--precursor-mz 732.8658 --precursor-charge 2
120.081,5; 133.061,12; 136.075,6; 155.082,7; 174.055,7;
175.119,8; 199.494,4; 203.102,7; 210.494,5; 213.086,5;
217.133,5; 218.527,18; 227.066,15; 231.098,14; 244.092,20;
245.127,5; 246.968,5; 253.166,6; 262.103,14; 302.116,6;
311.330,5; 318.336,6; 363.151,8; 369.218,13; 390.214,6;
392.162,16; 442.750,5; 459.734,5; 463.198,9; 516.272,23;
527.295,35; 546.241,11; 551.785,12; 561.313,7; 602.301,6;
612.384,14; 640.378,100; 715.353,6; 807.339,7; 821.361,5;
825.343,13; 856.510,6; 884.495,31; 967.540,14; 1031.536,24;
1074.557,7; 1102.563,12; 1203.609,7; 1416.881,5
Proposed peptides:
1. IRQELPFM(ox)ATEN - secure
Mods: oxidation on M8; Elemental formula: C63H101N17O21S; Theoretical neutral mass: 1463.7079 Da; Precursor mass error: +6.3 ppm; Backbone bonds with an ion: 8 of 11; Protein's organism: Homo sapiens; Cleavage: one end was not made by the enzyme; Order taken from the database: I1-E4
Annotated peaks:
120.081: Imm-F
133.061: y1
203.102: int(TE-CO)
213.086: int(TE-H2O)
217.133: int(PF-CO)
231.098: int(TE)
244.092: y2-H2O
245.127: int(PF)
253.166: b2-NH3
262.103: y2
363.151: y3
369.218: b6++
392.162: int(PFM(ox))
442.750: b7++
463.198: int(PFM(ox)A)
516.272: b8++
527.295: b4
551.785: b9++
602.301: b10++
612.384: a5
640.378: b5
807.339: y7-H2O
825.343: y7
884.495: b7
1031.536: b8
1102.563: b9
1203.609: b10

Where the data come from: Sample source (organism): Homo sapiens. The protein sample was treated with trypsin for digestion. Precursors were fragmented using HCD; instrument: Q Exactive.